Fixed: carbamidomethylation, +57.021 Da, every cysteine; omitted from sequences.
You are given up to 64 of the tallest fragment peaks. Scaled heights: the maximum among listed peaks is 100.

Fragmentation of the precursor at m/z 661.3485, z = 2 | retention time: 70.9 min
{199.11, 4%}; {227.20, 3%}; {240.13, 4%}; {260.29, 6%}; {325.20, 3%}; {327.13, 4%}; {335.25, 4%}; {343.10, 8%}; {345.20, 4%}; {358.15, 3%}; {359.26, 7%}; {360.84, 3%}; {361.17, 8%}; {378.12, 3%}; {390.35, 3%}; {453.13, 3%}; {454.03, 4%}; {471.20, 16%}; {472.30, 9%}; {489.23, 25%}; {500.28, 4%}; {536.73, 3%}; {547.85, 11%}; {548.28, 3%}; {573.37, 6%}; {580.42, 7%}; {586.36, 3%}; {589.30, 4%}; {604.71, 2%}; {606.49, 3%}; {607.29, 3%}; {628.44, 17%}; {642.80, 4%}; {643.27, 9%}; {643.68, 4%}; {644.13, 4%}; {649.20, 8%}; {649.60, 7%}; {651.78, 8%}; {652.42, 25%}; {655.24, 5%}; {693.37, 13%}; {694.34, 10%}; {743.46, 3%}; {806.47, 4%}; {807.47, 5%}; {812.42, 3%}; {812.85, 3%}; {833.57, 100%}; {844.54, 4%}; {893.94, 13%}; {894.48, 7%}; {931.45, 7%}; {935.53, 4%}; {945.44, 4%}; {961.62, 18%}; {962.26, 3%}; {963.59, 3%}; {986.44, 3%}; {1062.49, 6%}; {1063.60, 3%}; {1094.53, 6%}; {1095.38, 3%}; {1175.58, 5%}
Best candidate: SGSEQPYTIVLK
How sure: almost certain, 99%
Also possible: none found
Modifications: none; Calculated monoisotopic mass: 1320.6925 Da; Precursor error: -7.6 ppm; Matched intensity: 50%; Cleavages seen: 7 of 11; Protein: Nucleoplasmin-like domain-containing protein (AB1Y20_005902, A0AB34J2Y4); Taxon: Prymnesium parvum; Residues whose order the peaks leave open: S1-E4, T8-I9
Annotated peaks:
260.29,y2
359.26,y3
573.37,y5
833.57,y7
961.62,y8
361.17,b4
489.23,b5
586.36,b6
963.59,b9
1062.49,b10
1175.58,b11
343.10,b4-18
471.20,b5-18
945.44,b9-18
935.53,a9
652.42,prec-18^2
1063.60,b10 13C

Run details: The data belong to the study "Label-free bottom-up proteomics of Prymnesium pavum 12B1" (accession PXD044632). Organism(s): Prymnesium parvum. Experimental condition: strain: 12B1; material: lyophilized cell pellet; extract: tryptic peptides (urea/SDS lysate). Proteins were proteolysed with trypsin. Note that the data were acquired on Orbitrap Fusion with CID fragmentation. Fragment tolerance: 0.5 m/z.